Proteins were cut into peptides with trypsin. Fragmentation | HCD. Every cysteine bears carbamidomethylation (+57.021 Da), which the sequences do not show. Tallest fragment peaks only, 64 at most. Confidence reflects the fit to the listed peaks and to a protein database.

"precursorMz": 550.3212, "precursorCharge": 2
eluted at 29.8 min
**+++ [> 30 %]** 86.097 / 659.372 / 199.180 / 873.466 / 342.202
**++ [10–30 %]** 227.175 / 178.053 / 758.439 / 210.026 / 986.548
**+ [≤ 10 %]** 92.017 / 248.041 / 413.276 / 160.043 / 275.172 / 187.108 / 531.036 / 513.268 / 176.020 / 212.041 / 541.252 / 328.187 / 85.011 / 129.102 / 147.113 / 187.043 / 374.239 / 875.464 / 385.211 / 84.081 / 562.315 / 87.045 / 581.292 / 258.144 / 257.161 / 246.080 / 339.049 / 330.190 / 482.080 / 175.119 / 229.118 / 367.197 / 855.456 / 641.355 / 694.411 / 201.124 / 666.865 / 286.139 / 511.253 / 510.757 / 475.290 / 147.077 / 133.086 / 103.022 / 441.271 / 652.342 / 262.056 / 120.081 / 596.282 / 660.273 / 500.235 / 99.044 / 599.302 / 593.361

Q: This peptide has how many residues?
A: 10 residues long.

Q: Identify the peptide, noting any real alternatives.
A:
* ILDVPSTVQK: confident, 99%

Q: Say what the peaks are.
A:
  86.097 immonium L/I
  659.372 y6+
  199.180 a2+
  873.466 y8+
  342.202 b3+
  227.175 b2+
  758.439 y7+
  986.548 y9+
  413.276 a4+
  275.172 y2+
  513.268 int PSTVQ
  328.187 int LDV
  129.102 y1-H2O+
  147.113 y1+
  374.239 y3+
  385.211 int VPST
  84.081 immonium K-NH3
  562.315 y5+
  258.144 y2-NH3+
  257.161 y2-H2O+
  330.190 y6++
  229.118 int LD
  855.456 y8-H2O+
  641.355 y6-H2O+
  201.124 int TV
  286.139 int PST
  475.290 y4+
  441.271 b4+

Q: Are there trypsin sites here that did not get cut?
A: Missed sites: 0.

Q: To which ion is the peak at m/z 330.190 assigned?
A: What appears at m/z 330.190 is y6++, namely the last 6 residues (PSTVQK), charge 2+.